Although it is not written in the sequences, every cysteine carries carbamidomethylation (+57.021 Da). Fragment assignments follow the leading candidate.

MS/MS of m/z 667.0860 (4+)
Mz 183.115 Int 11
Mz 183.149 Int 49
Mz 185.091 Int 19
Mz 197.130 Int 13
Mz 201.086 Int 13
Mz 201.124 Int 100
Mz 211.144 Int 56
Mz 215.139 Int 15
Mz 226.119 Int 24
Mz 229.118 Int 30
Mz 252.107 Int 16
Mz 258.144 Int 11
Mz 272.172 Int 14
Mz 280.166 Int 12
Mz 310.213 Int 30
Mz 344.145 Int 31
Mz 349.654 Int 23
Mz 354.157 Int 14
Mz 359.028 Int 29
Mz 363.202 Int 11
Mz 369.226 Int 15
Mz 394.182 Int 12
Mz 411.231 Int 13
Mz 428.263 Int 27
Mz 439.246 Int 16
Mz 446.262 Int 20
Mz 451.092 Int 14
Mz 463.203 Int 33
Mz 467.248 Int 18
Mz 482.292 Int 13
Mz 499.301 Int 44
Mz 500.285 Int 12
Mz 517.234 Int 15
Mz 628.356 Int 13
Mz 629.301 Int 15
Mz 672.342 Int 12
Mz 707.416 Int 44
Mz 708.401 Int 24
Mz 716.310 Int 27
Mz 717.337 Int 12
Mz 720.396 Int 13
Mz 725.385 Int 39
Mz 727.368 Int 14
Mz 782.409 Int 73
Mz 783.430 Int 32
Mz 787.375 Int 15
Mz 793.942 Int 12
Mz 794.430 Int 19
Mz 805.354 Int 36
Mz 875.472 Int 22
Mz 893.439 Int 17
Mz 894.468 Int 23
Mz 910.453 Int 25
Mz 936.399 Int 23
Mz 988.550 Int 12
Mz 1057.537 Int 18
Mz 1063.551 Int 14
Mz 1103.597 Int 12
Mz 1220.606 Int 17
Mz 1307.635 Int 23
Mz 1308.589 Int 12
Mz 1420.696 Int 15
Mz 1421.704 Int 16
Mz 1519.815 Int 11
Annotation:
  782.409 y8
  499.301 y5
  725.385 y7
  805.354 b9
  463.203 b5
  310.213 int. PLV
  716.310 b8-H2O
  428.263 y4
  226.119 int. AGP
  936.399 b10
  1307.635 y12
  1057.537 y10
  893.439 y9-NH3
  1220.606 y11
  1421.704 y13 M+1
  252.107 b2
  1420.696 y13
  517.234 b11++
  411.231 y4-NH3
  394.182 b9-H2O++
  363.202 y7++
  1519.815 y14
Proposed sequence: HNPGGPSSAMPLVLSYFQGPEAGPVR
Assignment confidence: very high
Chemical formula: C119H181N33O35S; Precursor error: +1.1 ppm; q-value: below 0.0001; From protein: Retinol-binding protein 3 (Rbp3, P49194); Protein positions: 478-503; Observed mass: 2664.315 Da; Order not shown by the fragments: H1-N2, P3-G5, P6-A9, F17-Q18, P20-E21, G23-R26

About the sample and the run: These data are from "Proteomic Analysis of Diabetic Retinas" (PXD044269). Material from Mus musculus was analysed. Conditions of this sample: strain: C57BL/6J; material: retina; extract: global proteome (no glycan enrichment). Digestion: trypsin. Instrument and fragmentation method: LTQ Orbitrap Velos, HCD.